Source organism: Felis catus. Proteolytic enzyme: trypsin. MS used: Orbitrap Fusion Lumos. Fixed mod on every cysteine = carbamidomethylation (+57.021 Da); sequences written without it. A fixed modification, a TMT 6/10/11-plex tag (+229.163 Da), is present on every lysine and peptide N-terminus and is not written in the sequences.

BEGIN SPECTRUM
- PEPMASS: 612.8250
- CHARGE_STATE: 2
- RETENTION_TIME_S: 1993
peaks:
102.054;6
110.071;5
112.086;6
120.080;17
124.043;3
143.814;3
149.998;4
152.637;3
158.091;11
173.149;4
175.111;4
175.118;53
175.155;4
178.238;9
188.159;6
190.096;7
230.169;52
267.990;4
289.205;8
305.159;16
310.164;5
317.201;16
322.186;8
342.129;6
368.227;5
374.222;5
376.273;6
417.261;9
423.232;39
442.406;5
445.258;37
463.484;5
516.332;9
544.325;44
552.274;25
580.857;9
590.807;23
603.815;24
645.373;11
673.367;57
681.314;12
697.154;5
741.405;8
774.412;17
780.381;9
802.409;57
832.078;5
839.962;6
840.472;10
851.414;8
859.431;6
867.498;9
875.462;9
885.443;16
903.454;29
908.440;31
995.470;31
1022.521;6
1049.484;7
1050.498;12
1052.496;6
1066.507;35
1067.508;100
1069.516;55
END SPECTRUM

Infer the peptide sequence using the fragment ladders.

Precursor record: m/z 612.8250 | charge 2+ | neutral mass 1223.635 Da.

y ladder (C-terminus first), start = water + proton (19.018):
y1 175.118: +156.100 = R
y2 322.186: +147.068 = F
y3 423.232: +101.046 = T
y4 552.274: +129.042 = E
y5 681.314: +129.040 = E
y6 780.381: +99.067 = V
y7 851.414: +71.033 = A
y8 908.440: +57.026 = G
MH+ minus the last y ion: 316.20 = S with the terminal +229.16

b ladder as read from the N-terminus, with a proton (1.007) as the base:
b1 317.201: +316.194 = S with the terminal +229.16
b2 374.222: +57.021 = G
b3 445.258: +71.036 = A
b4 544.325: +99.067 = V
b5 673.367: +129.042 = E
b6 802.409: +129.042 = E
b7 903.454: +101.045 = T
Subtracting water and the last b ion from MH+: 303.18 = maybe F + R; order not shown

SGAVEETFR matches; calculated mass 1223.635 Da.

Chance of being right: 99%
Fragment assignments: b6 at 802.409, b5 at 673.367, y1 at 175.118, whole tag at 230.169, b4 at 544.325, y3 at 423.232, b3 at 445.258, y8 at 908.440, b7 at 903.454, y4 at 552.274, p-H2O++ at 603.815, a6 at 774.412, immonium F at 120.080, y2-NH3 at 305.159, b7-H2O at 885.443, b1 at 317.201, y5 at 681.314, a5 at 645.373, y1-NH3 at 158.091, a4 at 516.332, a3 at 417.261, a7 at 875.462, y6 at 780.381, y7 at 851.414, a1 at 289.205, y2 at 322.186, immonium E at 102.054, immonium R-NH3 at 112.086, b2 at 374.222